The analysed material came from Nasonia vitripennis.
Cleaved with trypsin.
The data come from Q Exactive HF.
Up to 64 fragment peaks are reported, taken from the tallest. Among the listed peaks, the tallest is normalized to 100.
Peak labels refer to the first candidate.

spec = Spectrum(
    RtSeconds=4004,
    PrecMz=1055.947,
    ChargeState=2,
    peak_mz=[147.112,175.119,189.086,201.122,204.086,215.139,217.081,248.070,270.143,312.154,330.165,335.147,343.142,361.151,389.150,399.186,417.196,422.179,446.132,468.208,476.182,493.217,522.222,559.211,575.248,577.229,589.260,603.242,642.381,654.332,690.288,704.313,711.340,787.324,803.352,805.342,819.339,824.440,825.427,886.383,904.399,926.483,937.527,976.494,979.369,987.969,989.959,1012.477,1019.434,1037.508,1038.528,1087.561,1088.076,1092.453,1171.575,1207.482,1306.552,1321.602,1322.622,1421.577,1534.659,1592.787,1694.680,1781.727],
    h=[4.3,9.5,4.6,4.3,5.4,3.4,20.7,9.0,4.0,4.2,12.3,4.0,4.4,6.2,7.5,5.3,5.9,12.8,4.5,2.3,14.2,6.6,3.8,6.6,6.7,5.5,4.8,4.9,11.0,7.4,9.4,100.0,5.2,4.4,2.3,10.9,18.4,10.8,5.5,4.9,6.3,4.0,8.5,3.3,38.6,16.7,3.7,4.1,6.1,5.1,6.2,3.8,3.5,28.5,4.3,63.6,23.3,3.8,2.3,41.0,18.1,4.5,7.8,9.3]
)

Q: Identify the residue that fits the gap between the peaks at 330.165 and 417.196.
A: Gap: 87.031 | Match: serine (S) | Residue mass: 87.032

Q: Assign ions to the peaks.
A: y1+ +R = 175.119 | y2+ +C(cam) = 335.147 | y3+ +S = 422.179 | y4+ +A = 493.217 | y6+ +PN = 704.313 | y7+ +D = 819.339 | y8+ +C(cam) = 979.369 | y9+ +I = 1092.453 | y10+ +D = 1207.482 | y11+ +V = 1306.552 | y12+ +D = 1421.577 | y13+ +L = 1534.659 | y14+ +C(cam) = 1694.680 | y15+ +S = 1781.727 | b2+ +SE = 217.081 | b3+ +I = 330.165 | b4+ +S = 417.196 | b5+ +C(cam) = 577.229 | b7+ +LD = 805.342 | b8+ +V = 904.399 | b9+ +D = 1019.434 | b3-H2O+ = 312.154 | b4-H2O+ = 399.186 | b7-H2O+ = 787.324 | a2+ = 189.086 | internal IS = 201.122 | internal SC(cam) = 248.070 | internal ISC(cam)-H2O = 343.142 | internal ISC(cam) = 361.151 | internal C(cam)LD = 389.150 | internal SC(cam)LD = 476.182

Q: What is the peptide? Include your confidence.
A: SEISC(cam)LDVDIC(cam)DPNASC(cam)R
Estimated confidence: very strong, 99%

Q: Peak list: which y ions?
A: y1, y2, y3, y4, y6, y7, y8, y9, y10, y11, y12, y13, y14 and y15.